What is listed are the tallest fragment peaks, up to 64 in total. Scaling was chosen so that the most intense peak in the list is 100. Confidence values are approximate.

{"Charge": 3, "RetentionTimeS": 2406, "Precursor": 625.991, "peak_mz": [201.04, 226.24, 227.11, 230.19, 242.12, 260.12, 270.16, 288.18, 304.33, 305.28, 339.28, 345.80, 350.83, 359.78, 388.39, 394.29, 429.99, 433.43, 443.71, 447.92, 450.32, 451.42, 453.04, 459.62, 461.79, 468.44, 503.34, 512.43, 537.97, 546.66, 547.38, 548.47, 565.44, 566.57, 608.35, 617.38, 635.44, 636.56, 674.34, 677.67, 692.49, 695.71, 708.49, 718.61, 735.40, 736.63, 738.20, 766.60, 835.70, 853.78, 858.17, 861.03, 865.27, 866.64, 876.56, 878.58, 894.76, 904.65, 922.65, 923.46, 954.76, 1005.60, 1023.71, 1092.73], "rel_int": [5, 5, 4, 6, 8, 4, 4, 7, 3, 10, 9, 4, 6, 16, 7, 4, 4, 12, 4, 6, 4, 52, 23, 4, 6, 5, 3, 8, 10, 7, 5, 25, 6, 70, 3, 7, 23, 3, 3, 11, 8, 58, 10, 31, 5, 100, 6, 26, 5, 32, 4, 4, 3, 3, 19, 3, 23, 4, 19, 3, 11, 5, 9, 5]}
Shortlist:
#1 [+304.2071]-QDSTWTSAEDK[+304.2071]	0.99
Modified residues: a TMTpro tag on the N-terminus and a TMTpro tag on K11 | Molecular formula: C68[13C]14H128N16[15N]4O29 | Explained intensity: 67% | Backbone bonds with an ion: 10 of 10 | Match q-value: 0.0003 | From protein: Complement component receptor 1-like protein (Cr1l, Q64735) | Location: 130-140 | Precursor neutral mass: 1874.951 Da | Order taken from the database: none
Matched peaks: 736.63: b4, 566.57: y2, 695.71: y3, 451.42: y1, 853.78: y5, 718.61: b4-H2O, 766.60: y4, 548.47: b2, 635.44: b3, 453.04: b5-H2O++, 922.65: b5, 433.43: b1, 677.67: y3-H2O, 954.76: y6, 708.49: a4, 1023.71: b6, 512.43: b6++, 1092.73: b7-H2O, 904.65: b5-H2O, 923.46: b5 M+1, 636.56: b3 M+1

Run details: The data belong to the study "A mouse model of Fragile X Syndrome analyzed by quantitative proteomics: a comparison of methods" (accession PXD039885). The sample under study is from Mus musculus. Enzyme: trypsin. Measured on Orbitrap Eclipse (HCD). Expect fragment mass errors of up to 0.5 m/z.